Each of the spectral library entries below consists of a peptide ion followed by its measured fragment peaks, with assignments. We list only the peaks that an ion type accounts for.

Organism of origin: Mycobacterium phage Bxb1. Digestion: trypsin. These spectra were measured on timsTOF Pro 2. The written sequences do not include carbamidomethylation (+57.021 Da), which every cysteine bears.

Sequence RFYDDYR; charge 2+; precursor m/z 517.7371
[321.151,31] (y2-17)
[338.180,561] (y2)
[453.206,95] (y3)
[467.244,26] (b3)
[509.225,134] (parent-17^2)
[541.188,38] (FYDD internal)
[565.237,76] (b4-17)
[568.230,33] (y4)
[582.262,190] (b4)
[679.282,13] (b5-18)
[680.264,257] (b5-17)
[697.290,1000] (b5)
[731.296,65] (y5)
[832.356,20] (a6)
[860.353,59] (b6)
[878.365,162] (y6)
Match probability: 99%